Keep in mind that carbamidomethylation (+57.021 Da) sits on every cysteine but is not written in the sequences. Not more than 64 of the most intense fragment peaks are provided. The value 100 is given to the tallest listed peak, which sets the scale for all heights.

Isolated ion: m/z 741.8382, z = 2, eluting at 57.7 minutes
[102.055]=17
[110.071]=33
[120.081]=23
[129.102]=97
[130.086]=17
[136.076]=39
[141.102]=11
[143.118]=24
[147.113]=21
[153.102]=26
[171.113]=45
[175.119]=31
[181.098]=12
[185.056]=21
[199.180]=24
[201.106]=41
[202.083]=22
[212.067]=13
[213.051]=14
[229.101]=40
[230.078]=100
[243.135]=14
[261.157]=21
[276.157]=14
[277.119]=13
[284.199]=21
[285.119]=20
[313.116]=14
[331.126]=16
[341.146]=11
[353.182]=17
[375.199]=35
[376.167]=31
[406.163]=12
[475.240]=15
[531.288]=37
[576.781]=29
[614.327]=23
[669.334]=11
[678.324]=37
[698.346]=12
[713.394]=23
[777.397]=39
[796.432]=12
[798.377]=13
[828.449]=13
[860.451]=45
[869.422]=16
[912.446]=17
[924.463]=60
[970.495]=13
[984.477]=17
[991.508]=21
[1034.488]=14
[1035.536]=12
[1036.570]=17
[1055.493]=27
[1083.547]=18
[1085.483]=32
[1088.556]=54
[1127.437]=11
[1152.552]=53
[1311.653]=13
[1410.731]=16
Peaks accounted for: 120.081 -> F immonium, 129.102 -> y1-H2O, 130.086 -> y1-NH3, 147.113 -> y1, 202.083 -> a2, 212.067 -> b2-H2O, 213.051 -> b2-NH3, 230.078 -> b2, 261.157 -> y2, 313.116 -> b3-H2O, 331.126 -> b3, 375.199 -> y3, 376.167 -> int PMF, 475.240 -> int PMFV, 531.288 -> y5, 576.781 -> y10²⁺, 614.327 -> y6-CH4SO, 678.324 -> y6, 713.394 -> y7-CH4SO, 777.397 -> y7, 924.463 -> y8, 991.508 -> y9-CH4SO, 1055.493 -> y9, 1088.556 -> y10-CH4SO, 1152.552 -> y10
Suggested sequence: DNTPMFVM(ox)GVNNK (99%)
Modified residues: oxidation on M8 | Elemental formula: C62H99N17O21S2 | Mass error: -1.6 ppm | Share of listed intensity explained: 52% | Precursor neutral mass: 1481.662 Da

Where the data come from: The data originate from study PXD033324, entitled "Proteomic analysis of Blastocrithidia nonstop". Enzyme: trypsin. Precursors were fragmented using HCD; instrument: LTQ Orbitrap Elite.